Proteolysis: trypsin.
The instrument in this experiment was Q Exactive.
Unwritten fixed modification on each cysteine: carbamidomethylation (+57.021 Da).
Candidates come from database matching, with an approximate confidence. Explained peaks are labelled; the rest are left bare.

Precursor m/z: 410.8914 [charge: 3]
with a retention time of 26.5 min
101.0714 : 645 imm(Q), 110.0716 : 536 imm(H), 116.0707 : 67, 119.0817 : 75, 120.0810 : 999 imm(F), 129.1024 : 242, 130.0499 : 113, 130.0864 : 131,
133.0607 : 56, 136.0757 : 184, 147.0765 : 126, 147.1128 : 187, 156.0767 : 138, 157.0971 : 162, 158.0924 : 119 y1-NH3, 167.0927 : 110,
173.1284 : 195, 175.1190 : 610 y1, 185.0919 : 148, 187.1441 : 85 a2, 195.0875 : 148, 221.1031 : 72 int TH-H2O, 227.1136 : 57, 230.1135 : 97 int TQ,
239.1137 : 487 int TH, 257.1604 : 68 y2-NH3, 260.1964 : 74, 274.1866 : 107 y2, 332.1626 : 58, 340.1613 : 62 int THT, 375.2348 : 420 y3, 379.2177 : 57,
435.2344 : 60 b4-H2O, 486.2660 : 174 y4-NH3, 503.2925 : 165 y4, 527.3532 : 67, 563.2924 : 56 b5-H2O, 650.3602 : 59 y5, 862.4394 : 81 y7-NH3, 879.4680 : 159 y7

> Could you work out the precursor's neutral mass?
The expression (m/z − 1.00728) × 3 evaluates to 1229.652 Da.

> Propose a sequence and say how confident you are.
#1 ITHTQFQTVR	confident, 99%

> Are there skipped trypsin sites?
Zero.

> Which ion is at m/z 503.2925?
At m/z 503.2925 the ion is y4, which denotes the last 4 residues (QTVR), charge 1+.

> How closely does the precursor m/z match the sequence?
+0.6 ppm, based on a calculated m/z of 410.8912.